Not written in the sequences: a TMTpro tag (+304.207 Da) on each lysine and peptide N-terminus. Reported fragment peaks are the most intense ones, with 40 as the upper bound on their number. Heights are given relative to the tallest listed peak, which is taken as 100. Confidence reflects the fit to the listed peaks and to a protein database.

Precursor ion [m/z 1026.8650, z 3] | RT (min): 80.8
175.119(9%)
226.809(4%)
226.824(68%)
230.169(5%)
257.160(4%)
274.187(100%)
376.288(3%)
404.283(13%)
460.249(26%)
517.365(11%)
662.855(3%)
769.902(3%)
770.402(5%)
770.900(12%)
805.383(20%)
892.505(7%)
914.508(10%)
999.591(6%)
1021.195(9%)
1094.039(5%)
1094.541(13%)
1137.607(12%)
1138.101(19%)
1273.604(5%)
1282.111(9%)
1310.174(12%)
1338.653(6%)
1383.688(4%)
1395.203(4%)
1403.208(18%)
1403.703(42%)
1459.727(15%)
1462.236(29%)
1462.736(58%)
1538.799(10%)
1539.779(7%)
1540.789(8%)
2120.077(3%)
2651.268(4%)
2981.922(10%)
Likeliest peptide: VLPYDRFETDKWDVMDADVR
ID confidence: 0.90
Formula: C126[13C]14H214N30[15N]4O41S | Monoisotopic mass: 3077.5778 Da | Error: -1.5 ppm | Intensity explained: 59% | Cleavages seen: 9 of 19 | Measured neutral mass: 3077.573 Da
Ion assignments: y2 274.187 | b18^2 13C 1403.703 | y4 460.249 | y7 805.383 | b13^2 13C 1138.101 | b18^2 1403.208 | b1 404.283 | y15^2 13C 1094.541 | b16^2 1310.174 | b13^2 1137.607 | b10^2 770.900 | b2 517.365 | y10 1538.799 | prec-NH3^3 1021.195 | y1 175.119 | b10 1540.789 | b5 892.505 | y15^2 1094.039 | y10^2 13C 770.402 | y2-NH3 257.160 | y10^2 769.902 | a1 376.288 | b8^2 662.855

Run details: The peptides come from proteins digested with trypsin. Mass spectrometer: Orbitrap Fusion Lumos.